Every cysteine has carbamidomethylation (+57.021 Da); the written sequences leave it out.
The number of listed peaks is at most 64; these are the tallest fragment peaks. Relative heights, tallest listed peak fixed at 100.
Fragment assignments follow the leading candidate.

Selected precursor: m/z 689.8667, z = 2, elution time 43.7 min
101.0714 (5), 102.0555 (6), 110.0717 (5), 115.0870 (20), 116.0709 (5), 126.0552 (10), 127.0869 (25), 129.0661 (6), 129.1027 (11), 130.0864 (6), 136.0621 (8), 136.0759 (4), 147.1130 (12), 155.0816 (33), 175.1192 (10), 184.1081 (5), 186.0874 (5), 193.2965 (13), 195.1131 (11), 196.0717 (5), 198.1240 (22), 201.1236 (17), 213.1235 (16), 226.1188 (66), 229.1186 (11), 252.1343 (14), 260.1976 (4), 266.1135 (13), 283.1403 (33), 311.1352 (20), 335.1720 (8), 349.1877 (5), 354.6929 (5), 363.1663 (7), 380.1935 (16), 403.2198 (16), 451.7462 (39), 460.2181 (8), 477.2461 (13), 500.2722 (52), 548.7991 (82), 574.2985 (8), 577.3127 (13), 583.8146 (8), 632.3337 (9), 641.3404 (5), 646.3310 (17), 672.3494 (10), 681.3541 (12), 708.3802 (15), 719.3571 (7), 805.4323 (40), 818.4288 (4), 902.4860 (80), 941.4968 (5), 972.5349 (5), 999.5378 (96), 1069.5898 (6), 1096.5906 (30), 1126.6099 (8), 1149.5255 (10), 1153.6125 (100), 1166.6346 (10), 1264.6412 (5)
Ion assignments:
m/z 116.0709: y1 +P
m/z 213.1235: y2 +P
m/z 708.3802: y7
m/z 354.6929: y7^2
m/z 805.4323: y8 +P
m/z 403.2198: y8^2
m/z 902.4860: y9 +P
m/z 451.7462: y9^2
m/z 999.5378: y10 +P
m/z 500.2722: y10^2
m/z 1096.5906: y11 +P
m/z 548.7991: y11^2
m/z 1153.6125: y12 +G
m/z 577.3127: y12^2
m/z 641.3404: y13^2 +Q
m/z 226.1188: b2 +PQ
m/z 283.1403: b3 +G
m/z 380.1935: b4 +P
m/z 477.2461: b5 +P
m/z 574.2985: b6 +P
m/z 632.3337: b13^2
m/z 195.1131: y2-18
m/z 1264.6412: y13-17
m/z 266.1135: b3-17
m/z 363.1663: b4-17
m/z 460.2181: b5-17
m/z 198.1240: a2
m/z 681.3541: p-17^2
m/z 127.0869: int. GP-28
m/z 155.0816: int. GP
m/z 186.0874: int. QG
m/z 252.1343: int. GPP
m/z 349.1877: int. GPPP
m/z 101.0714: imm(Q)
Peptide: PQGPPPPPQGGRPP
Match confidence: 0.99
Modifications: none
Formula: C62H95N19O17
Calculated mass: 1377.7153 Da
Protein: Basic salivary proline-rich protein 4 (PRB4, P10163)
Taxon: Homo sapiens
Precursor neutral mass: 1377.719 Da
Order taken from the database: P8-R12

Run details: Species sampled: Homo sapiens. Sample details: material: saliva; clinical group: healthy; fraction: 3. Fragmentation: HCD.